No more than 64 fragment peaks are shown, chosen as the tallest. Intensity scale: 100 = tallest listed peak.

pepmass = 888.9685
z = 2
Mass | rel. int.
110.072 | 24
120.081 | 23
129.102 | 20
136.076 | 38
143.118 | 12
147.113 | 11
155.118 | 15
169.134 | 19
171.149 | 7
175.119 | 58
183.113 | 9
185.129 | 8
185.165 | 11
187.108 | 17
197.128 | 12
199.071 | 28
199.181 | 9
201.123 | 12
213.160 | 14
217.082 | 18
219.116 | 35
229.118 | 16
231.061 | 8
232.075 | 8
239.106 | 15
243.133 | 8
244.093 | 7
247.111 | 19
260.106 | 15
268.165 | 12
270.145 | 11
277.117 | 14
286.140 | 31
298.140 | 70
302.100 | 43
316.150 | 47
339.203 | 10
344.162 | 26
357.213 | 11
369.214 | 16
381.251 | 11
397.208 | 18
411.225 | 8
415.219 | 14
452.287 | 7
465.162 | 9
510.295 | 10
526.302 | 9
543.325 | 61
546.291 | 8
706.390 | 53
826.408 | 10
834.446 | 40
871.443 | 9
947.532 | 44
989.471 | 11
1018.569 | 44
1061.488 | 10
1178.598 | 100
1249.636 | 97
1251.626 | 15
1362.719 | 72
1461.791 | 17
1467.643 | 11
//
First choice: ESVVLAC[+57.0215]ALQYPTAVR
Chance of being right: 99%
Theoretical neutral mass: 1775.9240 Da
Error: -0.9 ppm
Share of listed intensity explained: 63%
Backbone bonds with an ion: 11 of 15
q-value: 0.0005
Order not fixed by the main ion series: E1-S2, P12-V15
Fragment assignments:
175.119	y1 +R
543.325	y5
706.390	y6 +Y
834.446	y7 +Q
947.532	y8 +L
1018.569	y9 +A
1178.598	y10 +C[+57.0215]
1249.636	y11 +A
1362.719	y12 +L
1461.791	y13 +V
217.082	b2 +ES
316.150	b3 +V
415.219	b4 +V
526.302	y5-NH3
199.071	b2-H2O
298.140	b3-H2O
397.208	b4-H2O
510.295	b5-H2O
185.129	int(LA)
185.165	int(VL-CO)
187.108	int(SV)
213.160	int(VL)
232.075	int(AC[+57.0215])
270.145	int(PTA)
369.214	int(PTAV)
136.076	Y immonium

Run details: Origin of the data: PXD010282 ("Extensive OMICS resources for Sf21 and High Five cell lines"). Species in the dataset: Spodoptera frugiperda and Trichoplusia ni. The sample: strain: Sf21; material: cells; extract: tryptic peptides, high pH reversed-phase prefractionated; method: MaxQuant Andromeda peak list, HCD FTMS. The digestion used trypsin. Multiply charged fragments may be listed at their singly charged m/z, since the data were charge-deconvoluted.